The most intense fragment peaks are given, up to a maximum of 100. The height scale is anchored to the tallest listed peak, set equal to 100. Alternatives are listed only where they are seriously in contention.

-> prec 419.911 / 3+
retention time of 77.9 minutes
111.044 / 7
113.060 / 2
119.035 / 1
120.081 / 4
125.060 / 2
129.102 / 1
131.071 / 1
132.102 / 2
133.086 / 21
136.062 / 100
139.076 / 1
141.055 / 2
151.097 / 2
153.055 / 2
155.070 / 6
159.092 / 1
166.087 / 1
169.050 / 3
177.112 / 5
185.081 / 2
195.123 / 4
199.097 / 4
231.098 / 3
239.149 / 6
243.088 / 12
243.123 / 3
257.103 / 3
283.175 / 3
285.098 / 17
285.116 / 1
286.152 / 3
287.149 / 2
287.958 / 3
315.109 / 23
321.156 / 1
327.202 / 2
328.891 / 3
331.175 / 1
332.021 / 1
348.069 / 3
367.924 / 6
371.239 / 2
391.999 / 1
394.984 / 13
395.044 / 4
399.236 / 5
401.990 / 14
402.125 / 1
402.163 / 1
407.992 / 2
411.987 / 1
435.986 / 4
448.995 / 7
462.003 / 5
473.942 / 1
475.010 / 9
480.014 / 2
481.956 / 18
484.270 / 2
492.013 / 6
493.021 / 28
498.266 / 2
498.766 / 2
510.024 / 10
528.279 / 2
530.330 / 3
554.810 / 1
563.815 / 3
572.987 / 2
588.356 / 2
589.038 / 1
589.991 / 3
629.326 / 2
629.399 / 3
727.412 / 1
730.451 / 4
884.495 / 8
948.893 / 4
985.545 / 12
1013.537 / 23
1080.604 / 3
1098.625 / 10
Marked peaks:
ion	m/z
y(1)	132.102
b(2)	286.152
a(3)	371.239
b(3)	399.236
b(8)-H2O++	498.266
b(4)	528.279
y(4)	530.330
b(9)-H2O++	554.810
b(9)++	563.815
b(5)	629.326
y(5)	629.399
y(6)	730.451
b(7)	884.495
a(8)	985.545
b(8)	1013.537
Top candidate: RELETVRELL
Est. probability: 90%
Mods: none
Formula: C54H96N16O18
Calculated monoisotopic mass: 1256.7089 Da
Intensity explained: 15%
Cleavages seen: 8 of 9
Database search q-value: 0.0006
Protein's organism: Homo sapiens
Observed mass: 1256.711 Da
Stretches of unproven order: R1-E2

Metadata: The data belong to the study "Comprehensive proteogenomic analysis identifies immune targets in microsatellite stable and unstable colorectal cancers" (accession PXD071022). The sample comes from Homo sapiens. The sample: material: primary tumor tissue (colon); clinical group: colorectal adenocarcinoma; extract: HLA class I peptides (W6/32 immunoprecipitation). Digestion: none; peptides measured without protease treatment. Measured on Orbitrap Ascend.